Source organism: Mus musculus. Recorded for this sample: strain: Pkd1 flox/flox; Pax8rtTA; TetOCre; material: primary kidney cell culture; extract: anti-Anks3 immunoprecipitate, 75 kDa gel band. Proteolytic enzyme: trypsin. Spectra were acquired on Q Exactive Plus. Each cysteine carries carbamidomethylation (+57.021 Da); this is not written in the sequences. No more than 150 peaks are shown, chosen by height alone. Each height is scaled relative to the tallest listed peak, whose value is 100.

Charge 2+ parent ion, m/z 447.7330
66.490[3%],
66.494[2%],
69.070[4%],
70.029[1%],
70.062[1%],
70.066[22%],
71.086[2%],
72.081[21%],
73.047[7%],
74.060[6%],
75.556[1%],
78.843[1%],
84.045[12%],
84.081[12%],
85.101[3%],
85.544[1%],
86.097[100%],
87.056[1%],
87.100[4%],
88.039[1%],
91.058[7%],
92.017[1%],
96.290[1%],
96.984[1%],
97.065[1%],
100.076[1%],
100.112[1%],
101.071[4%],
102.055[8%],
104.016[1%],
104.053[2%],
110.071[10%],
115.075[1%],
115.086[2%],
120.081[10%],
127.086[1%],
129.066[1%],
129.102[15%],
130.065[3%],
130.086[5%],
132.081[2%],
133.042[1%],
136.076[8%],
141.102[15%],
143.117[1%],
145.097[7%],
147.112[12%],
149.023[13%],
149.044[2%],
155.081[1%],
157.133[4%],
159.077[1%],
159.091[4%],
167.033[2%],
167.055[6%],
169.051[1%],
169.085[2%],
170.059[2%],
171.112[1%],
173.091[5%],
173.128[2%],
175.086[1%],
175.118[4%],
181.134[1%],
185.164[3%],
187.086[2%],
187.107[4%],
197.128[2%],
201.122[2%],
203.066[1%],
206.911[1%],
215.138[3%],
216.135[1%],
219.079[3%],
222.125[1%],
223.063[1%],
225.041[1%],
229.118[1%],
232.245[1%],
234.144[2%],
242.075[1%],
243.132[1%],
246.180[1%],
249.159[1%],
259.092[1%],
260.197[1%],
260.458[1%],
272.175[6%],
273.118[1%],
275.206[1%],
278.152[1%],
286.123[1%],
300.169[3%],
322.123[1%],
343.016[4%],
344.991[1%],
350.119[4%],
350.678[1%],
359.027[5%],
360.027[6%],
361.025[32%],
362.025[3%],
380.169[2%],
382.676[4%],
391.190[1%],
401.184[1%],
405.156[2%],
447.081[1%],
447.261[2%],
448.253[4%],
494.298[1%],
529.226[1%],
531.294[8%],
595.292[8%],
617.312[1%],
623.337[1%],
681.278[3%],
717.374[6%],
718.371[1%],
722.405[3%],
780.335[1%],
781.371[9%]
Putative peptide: IWM[Oxidation]AMVK
P(correct): 50%
Alternatives: IWMAM[Oxidation]VK 35%; other 15%
Neutral mass: 893.451 Da
Fragment matches (best match):
- 86.097: Imm-L/I
- 72.081: Imm-V
- 129.102: y1-H2O
- 84.081: Imm-K-NH3
- 147.112: y1
- 781.371: y6
- 531.294: y5-CH4SO
- 595.292: y5
- 717.374: y6-CH4SO
- 272.175: a2
- 130.086: y1-NH3
- 159.091: Imm-W
- 350.119: internal M[Oxidation]AM
- 87.100: Imm-L/I isotope
- 382.676: y6-NH3^2
- 300.169: b2
- 104.053: Imm-M
- 405.156: internal WM[Oxidation]A
- 246.180: y2
- 391.190: y6^2
- 718.371: y6-CH4SO isotope